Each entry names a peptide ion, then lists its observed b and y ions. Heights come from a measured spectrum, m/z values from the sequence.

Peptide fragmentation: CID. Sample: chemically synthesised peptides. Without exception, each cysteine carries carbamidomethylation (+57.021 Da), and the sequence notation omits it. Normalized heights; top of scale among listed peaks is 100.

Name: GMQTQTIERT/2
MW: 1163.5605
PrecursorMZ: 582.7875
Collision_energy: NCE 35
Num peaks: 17
276.167 17 y2
317.128 5 b3
405.209 28 y3
418.175 9 b4
488.757 26 y8^2+
518.293 16 y4
523.258 100 b9^2+
546.234 12 b5
554.277 5 y9^2+
619.341 28 y5
647.282 7 b6
747.400 12 y6
760.366 10 b7
848.447 22 y7
889.408 12 b8
976.506 5 y8
1045.510 5 b9

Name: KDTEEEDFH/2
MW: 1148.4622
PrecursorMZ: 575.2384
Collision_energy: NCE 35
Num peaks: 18
237.613 4 b4^2+
244.129 4 b2
303.145 41 y2
418.172 9 y3
424.169 1 b7^2+
453.677 5 y7^2+
474.219 9 b4
497.704 15 b8^2+
511.191 26 y8^2+
547.215 36 y4
603.262 4 b5
676.257 9 y5
732.305 5 b6
805.300 2 y6
847.332 100 b7
906.348 14 y7
994.400 54 b8
1021.375 23 y8

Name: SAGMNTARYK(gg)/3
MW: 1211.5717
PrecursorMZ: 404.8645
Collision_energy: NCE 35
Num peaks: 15
131.081 7 y1^2+
159.076 11 b2
216.098 2 b3
261.156 2 y1
347.138 1 b4
376.706 2 y5^2+
424.219 4 y2
433.728 8 y6^2+
461.181 2 b5
499.248 8 y7^2+
527.759 100 y8^2+
563.277 3 y9^2+
580.320 2 y3
651.357 2 y4
752.405 1 y5

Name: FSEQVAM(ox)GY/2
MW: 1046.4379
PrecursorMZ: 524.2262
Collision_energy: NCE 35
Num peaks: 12
182.081 10 y1
239.103 18 y2
364.150 2 b3
386.138 33 y3
457.175 100 y4
492.209 27 b4
556.244 22 y5
591.277 94 b5
662.314 33 b6
684.302 3 y6
809.350 28 b7
866.371 14 b8

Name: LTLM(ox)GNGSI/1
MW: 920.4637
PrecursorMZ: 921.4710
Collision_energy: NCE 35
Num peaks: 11
328.223 1 b3
390.198 1 y4
447.220 7 y5
475.258 53 b4
532.280 10 b5
594.255 57 y6
646.323 50 b6
703.344 37 b7
707.339 100 y7
790.376 90 b8
808.387 23 y8

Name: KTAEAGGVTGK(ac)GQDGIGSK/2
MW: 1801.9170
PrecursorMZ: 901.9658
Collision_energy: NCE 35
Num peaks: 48
291.166 12 y3
301.187 5 b3
404.250 3 y4
430.230 4 b4
436.727 2 b10^2+
461.272 56 y5
466.246 3 y9^2+
501.267 10 b5
521.780 2 b11^2+
550.291 6 b12^2+
558.288 7 b6
576.299 14 y6
614.320 6 b13^2+
615.310 6 b7
623.325 1 y13^2+
651.836 3 y14^2+
671.833 3 b14^2+
687.355 9 y15^2+
700.344 7 b15^2+
704.357 5 y7
714.378 39 b8
751.876 3 y16^2+
756.886 5 b16^2+
761.379 56 y8
785.397 5 b17^2+
787.394 6 y17^2+
815.426 24 b9
828.913 15 b18^2+
837.918 28 y18^2+
872.447 13 b10
931.484 15 y9
988.506 52 y10
1042.553 29 b11
1089.553 100 y11
1099.574 8 b12
1188.622 14 y12
1227.633 12 b13
1245.643 28 y13
1302.665 54 y14
1342.660 73 b14
1373.702 44 y15
1399.681 4 b15
1502.745 10 y16
1512.765 25 b16
1569.787 6 b17
1573.782 12 y17
1656.819 4 b18
1674.829 9 y18

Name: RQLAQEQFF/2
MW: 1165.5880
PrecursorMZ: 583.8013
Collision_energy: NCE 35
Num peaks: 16
285.167 2 b2
313.155 20 y2
363.698 1 b6^2+
398.251 6 b3
427.728 8 b7^2+
441.213 4 y3
469.288 10 b4
501.262 100 b8^2+
570.256 7 y4
597.347 15 b5
698.314 5 y5
726.389 9 b6
769.352 4 y6
854.448 34 b7
882.436 2 y7
1001.516 8 b8